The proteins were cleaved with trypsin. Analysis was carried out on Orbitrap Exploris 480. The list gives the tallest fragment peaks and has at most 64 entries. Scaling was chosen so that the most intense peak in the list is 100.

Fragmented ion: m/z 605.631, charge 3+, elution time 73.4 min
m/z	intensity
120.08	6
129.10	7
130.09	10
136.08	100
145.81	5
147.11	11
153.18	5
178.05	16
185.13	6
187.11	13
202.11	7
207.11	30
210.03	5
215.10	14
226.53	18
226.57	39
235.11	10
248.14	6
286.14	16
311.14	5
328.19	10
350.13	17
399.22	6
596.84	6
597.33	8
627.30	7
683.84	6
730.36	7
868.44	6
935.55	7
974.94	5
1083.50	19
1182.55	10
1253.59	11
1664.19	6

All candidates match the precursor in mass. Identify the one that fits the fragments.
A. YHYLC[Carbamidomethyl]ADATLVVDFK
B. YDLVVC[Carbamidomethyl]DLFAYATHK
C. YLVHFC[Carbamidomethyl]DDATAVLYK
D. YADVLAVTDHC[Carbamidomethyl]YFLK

Answer: D
A count of matched b and y ions gives 1 for A, 1 for B, 1 for C and 9 for D.

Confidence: very strong
Annotation: {"Imm-F": 120.08, "y1-H2O": 129.10, "y1-NH3": 130.09, "Imm-Y": 136.08, "y1": 147.11, "internal-LA": 185.13, "internal-DV-CO": 187.11, "a2": 207.11, "internal-DV": 215.10, "b2": 235.11, "internal-ADV": 286.14, "internal-DVL": 328.19, "b3": 350.13, "internal-ADVL": 399.22, "y10^2": 627.30, "y11^2": 683.84, "y5": 730.36, "y8": 1083.50, "y9": 1182.55, "y10": 1253.59}